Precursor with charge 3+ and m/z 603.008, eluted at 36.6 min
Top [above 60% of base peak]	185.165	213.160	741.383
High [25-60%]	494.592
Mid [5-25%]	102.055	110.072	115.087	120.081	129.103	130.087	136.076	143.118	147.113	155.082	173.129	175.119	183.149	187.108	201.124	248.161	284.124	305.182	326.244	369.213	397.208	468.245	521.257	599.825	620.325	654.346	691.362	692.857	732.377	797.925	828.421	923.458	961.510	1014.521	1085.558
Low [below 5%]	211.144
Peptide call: LVLPGELAK[Carboxymethyl]HAVSEGTK (moderate, 75%)
Observed mass: 1806.002 Da
Fragment annotation: 147.113 y1 | 248.161 y2 | 305.182 y3 | 521.257 y5 | 620.325 y6 | 691.362 y7 | 828.421 y8 | 1014.521 y9 | 1085.558 y10 | 599.825 y11^2 | 692.857 y13^2 | 741.383 y14^2 | 494.592 y14^3 | 797.925 y15^2 | 213.160 b2 | 326.244 b3 | 129.103 y1-18 | 130.087 y1-17 | 732.377 y14-18^2 | 185.165 a2 | 155.082 internal PG | 183.149 internal LP-28 | 187.108 internal VS | 211.144 internal LP | 284.124 internal PGE | 397.208 internal LPGE | 468.245 internal PGELA | 654.346 internal PGELAK[Carboxymethyl] | 102.055 E immonium | 110.072 H immonium

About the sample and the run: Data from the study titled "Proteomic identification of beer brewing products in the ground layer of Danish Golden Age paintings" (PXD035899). Conditions of this sample: material: painting ground layer (canvas). Digestion protease: trypsin. Tandem mass spectra were obtained on Q Exactive HF by means of HCD fragmentation.